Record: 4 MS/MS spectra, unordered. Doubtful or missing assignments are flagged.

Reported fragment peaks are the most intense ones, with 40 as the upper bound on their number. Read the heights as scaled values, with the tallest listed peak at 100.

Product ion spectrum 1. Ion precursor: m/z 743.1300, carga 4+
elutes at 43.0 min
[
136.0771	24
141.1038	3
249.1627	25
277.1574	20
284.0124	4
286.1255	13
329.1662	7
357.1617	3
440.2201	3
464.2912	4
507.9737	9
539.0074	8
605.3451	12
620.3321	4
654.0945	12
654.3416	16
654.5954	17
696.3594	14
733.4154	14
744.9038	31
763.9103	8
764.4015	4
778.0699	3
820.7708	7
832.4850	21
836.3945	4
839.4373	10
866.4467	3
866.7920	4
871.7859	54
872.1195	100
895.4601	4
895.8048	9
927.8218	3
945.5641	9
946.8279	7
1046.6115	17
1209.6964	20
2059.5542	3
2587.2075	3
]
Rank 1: MGPAPGQGLYRSPMPGAAYPRPGMLPGSR [60%]; or other [40%]
Precursor neutral mass: 2968.491 Da
Peak assignments: Y immonium 136.08 | b3 286.13 | a4 329.17 | b4 357.16 | y15++ 763.91 | y24+++ 839.44 | y25+++ 871.79 | y25+++ 13C 872.12 | y26+++ 895.46 | y27+++ 927.82 | y28+++ 946.83

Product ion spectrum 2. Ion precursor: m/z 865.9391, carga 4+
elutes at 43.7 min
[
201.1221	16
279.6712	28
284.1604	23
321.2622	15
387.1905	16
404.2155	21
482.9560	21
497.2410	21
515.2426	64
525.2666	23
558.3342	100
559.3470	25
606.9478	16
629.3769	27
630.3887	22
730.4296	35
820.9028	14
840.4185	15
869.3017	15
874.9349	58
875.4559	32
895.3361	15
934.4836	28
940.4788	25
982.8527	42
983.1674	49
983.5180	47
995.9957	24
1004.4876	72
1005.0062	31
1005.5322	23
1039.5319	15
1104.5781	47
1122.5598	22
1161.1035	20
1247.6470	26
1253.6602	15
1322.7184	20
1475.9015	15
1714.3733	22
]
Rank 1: LGTDQPLDQATISLQMGTNKGASQAGM(+15.99)TAPGTKR [90%]
Modifications: oxidation on M27; Molecular formula: C142H242N44O52S2; Calculated mass: 3459.7086 Da; Backbone bonds with an ion: 14 of 33; Precursor neutral mass: 3459.727 Da; Order taken from the database: L1-D4, P6-D8, Q9-A10, S13-L14, G17-Q24, G26-M27, P30-R34
Peak assignments: y5++ 279.67 | b4 387.19 | b5-H2O 497.24 | b5 515.24 | int(PLDQA) 525.27 | y5 558.33 | y6 629.38 | y7 730.43 | b8 840.42 | y18++ 874.93 | y9 934.48 | y19++ 940.48 | y29+++ 982.85 | y20-NH3++ 996.00 | y20++ 1004.49 | y10 1005.53 | b10 1039.53 | b11-H2O 1122.56 | y23++ 1161.10 | b12 1253.66

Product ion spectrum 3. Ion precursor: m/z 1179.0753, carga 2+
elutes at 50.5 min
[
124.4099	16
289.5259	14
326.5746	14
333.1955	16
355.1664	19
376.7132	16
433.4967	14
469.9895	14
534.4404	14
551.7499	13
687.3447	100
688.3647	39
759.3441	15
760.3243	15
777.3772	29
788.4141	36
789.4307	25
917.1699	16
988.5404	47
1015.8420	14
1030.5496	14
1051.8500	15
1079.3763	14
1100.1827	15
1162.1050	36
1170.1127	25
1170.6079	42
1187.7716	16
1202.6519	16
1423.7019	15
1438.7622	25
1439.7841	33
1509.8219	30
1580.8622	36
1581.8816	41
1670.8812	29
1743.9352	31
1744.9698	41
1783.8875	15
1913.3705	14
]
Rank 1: (+42.01)-QSNNKYAASSYLSLTPEQWK [60%]; or other [40%]
Precursor neutral mass: 2356.136 Da
Peak assignments: y2 333.20 | y5 687.34 | b6-H2O 759.34 | b6-NH3 760.32

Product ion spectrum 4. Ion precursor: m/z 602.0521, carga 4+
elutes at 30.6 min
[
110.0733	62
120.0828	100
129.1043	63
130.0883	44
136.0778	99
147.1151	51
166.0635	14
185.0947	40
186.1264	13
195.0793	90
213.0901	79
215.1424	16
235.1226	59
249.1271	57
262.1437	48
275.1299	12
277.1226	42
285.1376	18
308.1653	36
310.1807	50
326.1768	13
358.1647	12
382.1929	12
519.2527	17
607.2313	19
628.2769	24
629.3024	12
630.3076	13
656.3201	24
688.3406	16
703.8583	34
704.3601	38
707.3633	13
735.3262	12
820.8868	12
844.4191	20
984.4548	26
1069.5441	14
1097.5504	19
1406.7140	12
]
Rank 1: (+42.01)-TSLPHFHHPETSRPDSNIYK [60%]; or other [40%]
Precursor neutral mass: 2404.179 Da
Peak assignments: H immonium 110.07 | F immonium 120.08 | y1-NH3 130.09 | Y immonium 136.08 | y1 147.12 | b2-H2O 213.09 | y2 310.18 | b3-H2O 326.18 | y12++ 703.86 | y12++ 13C 704.36 | b6-H2O 707.36 | b7-H2O 844.42 | y12 1406.71

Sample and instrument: Source organism: Homo sapiens. Cleaved with trypsin. Fragmented using HCD.